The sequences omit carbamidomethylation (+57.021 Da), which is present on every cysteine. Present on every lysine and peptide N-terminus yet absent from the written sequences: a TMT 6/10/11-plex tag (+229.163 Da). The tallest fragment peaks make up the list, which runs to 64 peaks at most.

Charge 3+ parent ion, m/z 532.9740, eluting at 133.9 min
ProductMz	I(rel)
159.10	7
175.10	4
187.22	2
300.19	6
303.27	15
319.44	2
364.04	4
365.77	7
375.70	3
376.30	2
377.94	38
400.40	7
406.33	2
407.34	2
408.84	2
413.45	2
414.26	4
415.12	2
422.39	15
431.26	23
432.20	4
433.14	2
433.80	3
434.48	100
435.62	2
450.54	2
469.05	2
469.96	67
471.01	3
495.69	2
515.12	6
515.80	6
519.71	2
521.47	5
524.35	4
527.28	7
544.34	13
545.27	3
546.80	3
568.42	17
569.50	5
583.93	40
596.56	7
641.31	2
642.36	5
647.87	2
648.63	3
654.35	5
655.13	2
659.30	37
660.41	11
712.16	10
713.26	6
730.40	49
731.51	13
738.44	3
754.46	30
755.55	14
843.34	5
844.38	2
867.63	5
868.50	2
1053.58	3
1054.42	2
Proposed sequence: GLPAWLADLQQR
Assignment confidence: very high, 99%
Chemical formula: C70[13C]4H118N19[15N]O19
Monoisotopic mass: 1595.8987 Da
Mass error: +0.9 ppm
Bond coverage: 9 of 11
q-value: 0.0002
From protein: Dynein heavy chain 17 (PAPYR_7802, A0ABQ8UEL3)
Location: 4666-4677
Organism: Paratrimastix pyriformis
What each peak is:
175.10  y(1)
303.27  y(2)
431.26  y(3)
544.34  y(4)
659.30  y(5)
730.40  y(6)
365.77  y(6)(2+)
422.39  y(7)(2+)
400.40  b(2)
568.42  b(4)
754.46  b(5)
377.94  b(5)(2+)
867.63  b(6)
434.48  b(6)(2+)
469.96  b(7)(2+)
1053.58  b(8)
583.93  b(9)(2+)
712.16  b(11)(2+)
414.26  y(3)-NH3
641.31  y(5)-H2O
642.36  y(5)-NH3
159.10  imm W
432.20  y(3) M+1
545.27  y(4) M+1
569.50  b(4) M+1
660.41  y(5) M+1
731.51  y(6) M+1
755.55  b(5) M+1
868.50  b(6) M+1
1054.42  b(8) M+1

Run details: The sample analysed here came from Paratrimastix pyriformis. Recorded for this sample: material: cells; tmt channels: differential centrifugation subcellular fractions (LOPIT). The protein sample was treated with trypsin for digestion. Precursors were fragmented using CID; instrument: Orbitrap Fusion. Low-resolution MS/MS; allow 0.5 m/z on fragment masses.